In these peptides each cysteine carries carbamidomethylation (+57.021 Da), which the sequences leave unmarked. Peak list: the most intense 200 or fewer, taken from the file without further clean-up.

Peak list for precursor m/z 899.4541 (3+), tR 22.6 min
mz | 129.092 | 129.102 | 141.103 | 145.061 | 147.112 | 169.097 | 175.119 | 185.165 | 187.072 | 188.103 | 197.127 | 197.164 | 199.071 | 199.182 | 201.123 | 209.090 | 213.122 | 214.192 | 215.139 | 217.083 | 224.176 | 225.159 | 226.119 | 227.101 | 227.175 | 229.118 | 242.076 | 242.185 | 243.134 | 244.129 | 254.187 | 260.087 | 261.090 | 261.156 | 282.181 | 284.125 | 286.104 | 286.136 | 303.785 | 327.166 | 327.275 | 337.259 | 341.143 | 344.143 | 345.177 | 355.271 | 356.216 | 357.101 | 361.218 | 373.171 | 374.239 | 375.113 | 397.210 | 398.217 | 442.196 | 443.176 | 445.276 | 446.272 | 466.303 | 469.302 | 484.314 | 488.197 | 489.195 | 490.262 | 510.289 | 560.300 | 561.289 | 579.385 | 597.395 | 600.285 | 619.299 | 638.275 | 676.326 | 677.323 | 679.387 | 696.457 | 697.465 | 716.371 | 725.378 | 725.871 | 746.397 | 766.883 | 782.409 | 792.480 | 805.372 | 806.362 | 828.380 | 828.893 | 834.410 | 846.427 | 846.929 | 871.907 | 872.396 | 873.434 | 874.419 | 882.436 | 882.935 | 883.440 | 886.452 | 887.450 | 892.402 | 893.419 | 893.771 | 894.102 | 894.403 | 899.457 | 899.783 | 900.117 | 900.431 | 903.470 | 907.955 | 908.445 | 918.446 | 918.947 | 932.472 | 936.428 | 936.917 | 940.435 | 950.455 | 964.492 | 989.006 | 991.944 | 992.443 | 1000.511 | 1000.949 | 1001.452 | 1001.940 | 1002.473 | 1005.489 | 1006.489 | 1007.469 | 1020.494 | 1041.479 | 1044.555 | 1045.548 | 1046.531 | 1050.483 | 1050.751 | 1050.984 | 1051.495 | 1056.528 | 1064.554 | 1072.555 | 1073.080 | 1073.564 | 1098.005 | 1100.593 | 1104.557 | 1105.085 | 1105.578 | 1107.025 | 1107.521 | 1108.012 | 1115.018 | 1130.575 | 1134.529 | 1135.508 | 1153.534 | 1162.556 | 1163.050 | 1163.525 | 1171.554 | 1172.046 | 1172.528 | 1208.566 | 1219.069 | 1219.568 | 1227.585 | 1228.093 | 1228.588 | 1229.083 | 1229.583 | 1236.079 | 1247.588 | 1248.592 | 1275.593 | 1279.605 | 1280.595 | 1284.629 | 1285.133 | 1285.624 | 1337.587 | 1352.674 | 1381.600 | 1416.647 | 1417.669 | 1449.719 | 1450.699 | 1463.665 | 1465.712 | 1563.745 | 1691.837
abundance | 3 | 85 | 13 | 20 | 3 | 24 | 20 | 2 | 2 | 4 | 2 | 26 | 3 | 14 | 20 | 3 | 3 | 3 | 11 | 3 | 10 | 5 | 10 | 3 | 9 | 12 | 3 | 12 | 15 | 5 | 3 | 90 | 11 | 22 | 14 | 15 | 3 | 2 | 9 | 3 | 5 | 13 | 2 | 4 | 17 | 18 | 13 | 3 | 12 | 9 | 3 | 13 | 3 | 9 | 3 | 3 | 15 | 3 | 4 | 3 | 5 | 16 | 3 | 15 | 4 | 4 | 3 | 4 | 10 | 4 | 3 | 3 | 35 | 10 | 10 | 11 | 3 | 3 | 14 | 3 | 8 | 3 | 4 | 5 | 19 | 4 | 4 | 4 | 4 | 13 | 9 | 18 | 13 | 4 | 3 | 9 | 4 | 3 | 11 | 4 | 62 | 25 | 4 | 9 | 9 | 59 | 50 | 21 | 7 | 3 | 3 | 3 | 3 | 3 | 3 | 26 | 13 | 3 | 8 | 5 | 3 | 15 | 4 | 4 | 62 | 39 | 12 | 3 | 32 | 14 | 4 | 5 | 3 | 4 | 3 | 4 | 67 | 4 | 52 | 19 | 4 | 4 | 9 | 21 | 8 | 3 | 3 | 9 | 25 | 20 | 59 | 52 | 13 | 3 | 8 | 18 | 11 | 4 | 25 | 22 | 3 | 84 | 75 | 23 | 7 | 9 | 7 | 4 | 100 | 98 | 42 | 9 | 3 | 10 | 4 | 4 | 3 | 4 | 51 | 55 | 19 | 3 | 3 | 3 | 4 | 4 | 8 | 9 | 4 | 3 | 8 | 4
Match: KLIELVEESGISELEISEGEESVR with a sodium ion in place of a proton (+21.982 Da) (unlocalised) - very likely
From protein: Biotin carboxyl carrier protein of acetyl-CoA carboxylase (accB, P0ABE0); Protein positions: 8-31; Organism: Escherichia coli; Precursor neutral mass: 2695.340 Da
Ions assigned: 175.119 -> y1 | 361.218 -> y3 | 490.262 -> y4 | 619.299 -> y5 | 676.326 -> y6 | 805.372 -> y7 | 892.402 -> y8 | 1005.489 -> y9 | 1134.529 -> y10 | 828.380 -> y15^2+ | 871.907 -> y16^2+ | 936.428 -> y17^2+ | 1000.949 -> y18^2+ | 1050.483 -> y19^2+ | 1107.025 -> y20^2+ | 1171.554 -> y21^2+ | 1228.093 -> y22^2+ | 1284.629 -> y23^2+ | 242.185 -> b2 | 355.271 -> b3 | 484.314 -> b4 | 597.395 -> b5 | 696.457 -> b6 | 725.378 -> b13^2+ | 846.427 -> b15^2+ | 1381.600 -> y12-17 | 991.944 -> y18-18^2+ | 1041.479 -> y19-18^2+ | 1098.005 -> y20-18^2+ | 1162.556 -> y21-18^2+ | 1219.069 -> y22-18^2+ | 224.176 -> b2-18 | 225.159 -> b2-17 | 337.259 -> b3-18 | 466.303 -> b4-18 | 579.385 -> b5-18 | 716.371 -> b13-18^2+ | 214.192 -> a2 | 327.275 -> a3 | 893.771 -> precursor-17^3+ | 899.457 -> precursor^3+ | 145.061 -> int SG | 187.072 -> int EG | 199.071 -> int ES-18 | 199.182 -> int LI-28 | 201.123 -> int IS | 215.139 -> int IE-28 | 217.083 -> int ES | 227.175 -> int LI | 229.118 -> int VE | 243.134 -> int IE | 345.177 -> int SGIS | 356.216 -> int LIE | 469.302 -> int LIEL | 677.323 -> y6 13C | 697.465 -> b6 13C | 846.929 -> b15^2+ 13C | 894.102 -> precursor-17^3+ 13C | 992.443 -> y18-18^2+ 13C | 1001.452 -> y18^2+ 13C | 1006.489 -> y9 13C | 1050.984 -> y19^2+ 13C | 1051.495 -> y19^2+ 13C2 | 1107.521 -> y20^2+ 13C | 1163.050 -> y21-18^2+ 13C | 1172.046 -> y21^2+ 13C | 1219.568 -> y22-18^2+ 13C | 1228.588 -> y22^2+ 13C | 1229.083 -> y22^2+ 13C2 | 1229.583 -> y22^2+ 13C3 | 1285.133 -> y23^2+ 13C | 1285.624 -> y23^2+ 13C2

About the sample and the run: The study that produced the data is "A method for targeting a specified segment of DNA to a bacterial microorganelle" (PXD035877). The biological source of the sample is Escherichia coli. The study repurposes the Citrobacter freundii propanediol utilisation (Pdu) microcompartment, expressed in Escherichia coli, to package a specified DNA segment via an engineered LacI repressor targeted into the shell lumen. Twin-Strep-tagged microcompartments were affinity-purified, separated by SDS-PAGE, and selected gel bands were analysed by mass spectrometry to identify shell proteins and the PduD(1-18)-LacI-EGFP fusion. Strep-Tactin XT affinity-purified microcompartments separated by SDS-PAGE; ~5 mm gel bands reduced, alkylated, trypsin digested; nano C18 LC with NanoMate electrospray, Bruker solariX XR FT-ICR, HCD MS/MS, Sequest HT search. Recorded for this sample: strain: JW0336 (Keio collection, lacI deletion); material: affinity-purified Pdu microcompartments; treatment: L-arabinose induction; dose: 0.4% L-arabinose; time: 1 h induction; medium: M9 minimal medium with 0.2% glucose; extract: SDS-PAGE gel band tryptic digest; method: nanoLC C18, solariX XR FT-ICR, HCD MS/MS. Proteins were subjected to digestion with trypsin. Which fragmentation method? HCD.